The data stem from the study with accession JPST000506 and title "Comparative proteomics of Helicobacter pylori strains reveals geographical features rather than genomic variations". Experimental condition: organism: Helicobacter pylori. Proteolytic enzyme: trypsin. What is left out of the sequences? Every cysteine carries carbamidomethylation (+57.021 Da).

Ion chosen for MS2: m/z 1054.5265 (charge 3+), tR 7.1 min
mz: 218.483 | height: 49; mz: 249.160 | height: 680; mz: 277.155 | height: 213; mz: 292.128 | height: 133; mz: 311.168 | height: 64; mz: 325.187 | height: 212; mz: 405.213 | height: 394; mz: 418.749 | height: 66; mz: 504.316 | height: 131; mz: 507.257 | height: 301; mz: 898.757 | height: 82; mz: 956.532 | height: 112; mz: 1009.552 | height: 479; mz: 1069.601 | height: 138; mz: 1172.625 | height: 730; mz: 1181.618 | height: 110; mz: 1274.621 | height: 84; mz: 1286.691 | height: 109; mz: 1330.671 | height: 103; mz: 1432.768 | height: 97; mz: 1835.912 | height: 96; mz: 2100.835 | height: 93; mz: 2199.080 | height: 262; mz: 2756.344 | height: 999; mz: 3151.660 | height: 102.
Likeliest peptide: LYQPLNAYSYNSDSLFLYDFSRPFIK - probable, 90%
Elemental formula: C151H213N33O42
Intensity explained: 59%
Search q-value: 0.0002
Precursor neutral mass: 3160.558 Da
Residues whose order the peaks leave open: L1-Y2, L5-Y8, S9-L15, F16-L17, D19-R22, P23-K26
Fragment matches:
mz: 218.483 | height: 49 | annotation: none; mz: 249.160 | height: 680 | annotation: a2; mz: 277.155 | height: 213 | annotation: b2; mz: 292.128 | height: 133 | annotation: int. YQ; mz: 311.168 | height: 64 | annotation: none; mz: 325.187 | height: 212 | annotation: int. PLN; mz: 405.213 | height: 394 | annotation: b3; mz: 418.749 | height: 66 | annotation: none; mz: 504.316 | height: 131 | annotation: y4; mz: 507.257 | height: 301 | annotation: none; mz: 898.757 | height: 82 | annotation: none; mz: 956.532 | height: 112 | annotation: none; mz: 1009.552 | height: 479 | annotation: y8; mz: 1069.601 | height: 138 | annotation: none; mz: 1172.625 | height: 730 | annotation: y9; mz: 1181.618 | height: 110 | annotation: none; mz: 1274.621 | height: 84 | annotation: none; mz: 1286.691 | height: 109 | annotation: none; mz: 1330.671 | height: 103 | annotation: y22^2; mz: 1432.768 | height: 97 | annotation: y11; mz: 1835.912 | height: 96 | annotation: none; mz: 2100.835 | height: 93 | annotation: none; mz: 2199.080 | height: 262 | annotation: y18; mz: 2756.344 | height: 999 | annotation: none; mz: 3151.660 | height: 102 | annotation: none.